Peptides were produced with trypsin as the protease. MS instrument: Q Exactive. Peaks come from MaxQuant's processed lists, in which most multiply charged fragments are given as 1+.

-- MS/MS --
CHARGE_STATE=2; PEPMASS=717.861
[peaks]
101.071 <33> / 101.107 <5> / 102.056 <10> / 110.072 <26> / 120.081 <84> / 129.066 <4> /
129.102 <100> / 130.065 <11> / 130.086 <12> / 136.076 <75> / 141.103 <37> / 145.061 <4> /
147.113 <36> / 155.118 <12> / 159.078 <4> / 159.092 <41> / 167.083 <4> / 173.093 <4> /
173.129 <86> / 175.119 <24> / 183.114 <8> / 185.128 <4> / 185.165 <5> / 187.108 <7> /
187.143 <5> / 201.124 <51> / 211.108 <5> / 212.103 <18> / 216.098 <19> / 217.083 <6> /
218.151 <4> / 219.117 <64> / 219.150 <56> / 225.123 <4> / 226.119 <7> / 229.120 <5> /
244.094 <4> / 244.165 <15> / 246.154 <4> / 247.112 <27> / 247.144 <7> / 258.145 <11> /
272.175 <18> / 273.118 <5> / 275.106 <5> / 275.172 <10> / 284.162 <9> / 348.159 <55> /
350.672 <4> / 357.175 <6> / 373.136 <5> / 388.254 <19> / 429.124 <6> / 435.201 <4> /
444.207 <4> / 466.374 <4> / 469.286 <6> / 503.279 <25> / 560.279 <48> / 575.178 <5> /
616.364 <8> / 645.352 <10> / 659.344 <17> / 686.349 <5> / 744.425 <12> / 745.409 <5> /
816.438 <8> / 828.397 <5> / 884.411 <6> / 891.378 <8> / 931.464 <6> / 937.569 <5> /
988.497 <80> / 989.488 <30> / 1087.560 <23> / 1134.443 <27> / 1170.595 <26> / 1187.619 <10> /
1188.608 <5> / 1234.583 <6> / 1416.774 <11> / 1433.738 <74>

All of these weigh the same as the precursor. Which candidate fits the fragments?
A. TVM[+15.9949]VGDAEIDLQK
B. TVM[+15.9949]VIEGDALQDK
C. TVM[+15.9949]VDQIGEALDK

Option: A; peptide: TVM[+15.9949]VGDAEIDLQK.

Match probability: 0.99
Marked peaks: 101.071 = imm. Q, 101.107 = imm. K, 102.056 = imm. E, 129.102 = y1-H2O, 130.086 = y1-NH3, 147.113 = y1, 173.129 = a2, 183.114 = b2-H2O, 201.124 = b2, 244.094 = internal GDA, 258.145 = y2-NH3, 275.172 = y2, 284.162 = b3-CH4SO, 348.159 = b3, 357.175 = internal DLQ, 373.136 = internal GDAE, 388.254 = y3, 503.279 = y4, 616.364 = y5, 745.409 = y6, 816.438 = y7, 931.464 = y8, 988.497 = y9, 1087.560 = y10, 1170.595 = y11-CH4SO, 1234.583 = y11